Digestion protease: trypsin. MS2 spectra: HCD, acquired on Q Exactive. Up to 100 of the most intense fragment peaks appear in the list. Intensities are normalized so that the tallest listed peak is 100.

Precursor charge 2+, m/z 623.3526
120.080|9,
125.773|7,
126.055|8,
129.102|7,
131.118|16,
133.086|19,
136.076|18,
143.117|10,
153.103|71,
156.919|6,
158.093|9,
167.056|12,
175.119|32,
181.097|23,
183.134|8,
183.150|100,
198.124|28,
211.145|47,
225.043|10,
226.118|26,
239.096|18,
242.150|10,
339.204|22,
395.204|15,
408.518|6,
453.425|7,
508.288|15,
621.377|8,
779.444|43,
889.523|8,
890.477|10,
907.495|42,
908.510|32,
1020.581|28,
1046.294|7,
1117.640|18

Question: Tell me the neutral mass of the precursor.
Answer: 1244.691 Da, where the mass equals 2 times (m/z − 1.00728).

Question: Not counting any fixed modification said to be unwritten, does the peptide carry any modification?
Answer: Yes - carbamidomethylation on the N-terminus.

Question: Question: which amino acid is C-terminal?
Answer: Arginine, i.e. R.

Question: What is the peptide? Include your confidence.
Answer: (+57.02)-APLQGTLLGYR
Reliability: 85%

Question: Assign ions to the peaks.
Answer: 183.150 int. PL-CO; 211.145 int. PL; 779.444 y7; 907.495 y8; 908.510 b9; 175.119 y1; 198.124 a2; 1020.581 y9; 226.118 b2; 339.204 b3; 136.076 immonium Y; 1117.640 y10; 395.204 y3; 508.288 y4; 890.477 y8-NH3; 242.150 int. LQ; 158.093 y1-NH3; 621.377 y5

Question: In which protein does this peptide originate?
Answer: Tyrosine-protein kinase receptor UFO (AXL, P30530), residues 358 to 368.